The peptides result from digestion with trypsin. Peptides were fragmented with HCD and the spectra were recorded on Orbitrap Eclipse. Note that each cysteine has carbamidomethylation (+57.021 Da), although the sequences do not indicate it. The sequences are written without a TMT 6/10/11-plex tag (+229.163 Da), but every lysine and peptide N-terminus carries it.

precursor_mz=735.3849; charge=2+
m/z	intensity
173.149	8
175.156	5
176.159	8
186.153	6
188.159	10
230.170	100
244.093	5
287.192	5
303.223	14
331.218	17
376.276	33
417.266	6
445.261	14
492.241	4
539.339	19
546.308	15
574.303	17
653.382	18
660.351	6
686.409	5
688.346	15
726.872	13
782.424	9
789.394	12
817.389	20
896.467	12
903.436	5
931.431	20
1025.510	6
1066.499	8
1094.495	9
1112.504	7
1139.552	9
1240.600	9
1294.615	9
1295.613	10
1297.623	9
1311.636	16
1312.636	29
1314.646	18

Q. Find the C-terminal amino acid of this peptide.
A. Lysine (K).

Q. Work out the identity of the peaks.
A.
376.276: y1 +K
539.339: y2 +Y
653.382: y3 +N
782.424: y4 +E
896.467: y5 +N
1025.510: y6 +E
1139.552: y7 +N
331.218: b1 +T
445.261: b2 +N
574.303: b3 +E
688.346: b4 +N
817.389: b5 +E
931.431: b6 +N
1094.495: b7 +Y
303.223: a1
417.266: a2
546.308: a3
660.351: a4
789.394: a5
903.436: a6
1066.499: a7
726.872: precursor-NH3^2
244.093: NE internal
230.170: tag ion

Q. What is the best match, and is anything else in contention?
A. TNENENYK, high

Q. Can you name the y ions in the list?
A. y1, y2, y3, y4, y5, y6 and y7.

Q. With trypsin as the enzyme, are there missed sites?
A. No missed cleavages.

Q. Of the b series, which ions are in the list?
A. b1, b2, b3, b4, b5, b6 and b7.